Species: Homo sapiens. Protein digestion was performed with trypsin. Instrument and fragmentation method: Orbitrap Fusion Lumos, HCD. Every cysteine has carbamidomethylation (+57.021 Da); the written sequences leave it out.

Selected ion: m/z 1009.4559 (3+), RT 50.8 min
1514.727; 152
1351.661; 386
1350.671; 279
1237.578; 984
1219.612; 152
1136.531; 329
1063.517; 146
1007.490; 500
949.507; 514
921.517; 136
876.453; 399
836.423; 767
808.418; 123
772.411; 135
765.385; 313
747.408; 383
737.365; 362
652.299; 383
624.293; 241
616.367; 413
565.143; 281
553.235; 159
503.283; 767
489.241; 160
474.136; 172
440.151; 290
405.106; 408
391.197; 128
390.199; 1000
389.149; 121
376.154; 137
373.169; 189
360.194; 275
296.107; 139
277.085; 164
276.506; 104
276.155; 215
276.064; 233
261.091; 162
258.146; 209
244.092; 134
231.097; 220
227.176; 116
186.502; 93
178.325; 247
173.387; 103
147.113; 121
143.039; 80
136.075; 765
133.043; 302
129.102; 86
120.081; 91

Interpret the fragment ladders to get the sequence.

Since the precursor at m/z 1009.4559 has charge 3+, its neutral mass is 3025.346 Da.

y ions read from the C-terminal end; the starting point is water plus a proton (19.018):
y1 147.113: +128.095 = K
y2 276.155: +129.042 = E
y3 390.199: +114.044 = N
y4 503.283: +113.084 = L/I
y5 616.367: +113.084 = L/I
y6 747.408: +131.041 = M
y7 876.453: +129.045 = E
y8 1007.490: +131.037 = M
y9 1136.531: +129.041 = E
y10 1237.578: +101.047 = T
y11 1350.671: +113.093 = L/I
Gap from the last y ion to MH+: 1675.68 = residues left unassigned

From the N-terminus, the b series, with one proton (1.007) as its origin:
b ion 360.194: +359.187 = residues left unassigned
b ion 489.241: +129.047 = E
b ion 652.299: +163.058 = Y
b ion 765.385: +113.086 = L/I
b ion 836.423: +71.038 = A
b ion 949.507: +113.084 = L/I

Between the cleavages of b 949.507 and y 1350.671, by the precursor mass: 727.18 = residues left unassigned

That gives <gap 359.187>EYLAL<gap 727.18>LTEMEMLLNEK; these steps do not settle the rest. Read L as L or I.

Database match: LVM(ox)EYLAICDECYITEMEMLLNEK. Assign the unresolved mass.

LVM(ox) weighs 359.188, for the gap of 359.187.
C(cam)DEC(cam)Y weighs 727.194, for the gap of 727.18.
The whole peptide comes to 3025.350 Da, against 3025.346 measured.

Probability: 99%
Labelled peaks:
ion	m/z
y3	390.20
y10	1237.58
y4	503.28
b7	836.42
Y immonium	136.08
b8	949.51
y8	1007.49
y5	616.37
int(CDE)	405.11
y7	876.45
y6	747.41
b5	652.30
y9	1136.53
b6	765.39
C(cam) immonium	133.04
int(M(ox)EY)	440.15
y11	1350.67
b3	360.19
int(CD)	276.06
int(TE)	231.10
y2	276.16
y2-H2O	258.15
y3-NH3	373.17
int(M(ox)E)	277.09
int(EM)	261.09
b4	489.24
int(M(ox)EYL)	553.24
int(VM(ox)E)	376.15
a8	921.52
int(NE)	244.09
int(ICD)	389.15
y1	147.11
int(LL)	227.18
y1-H2O	129.10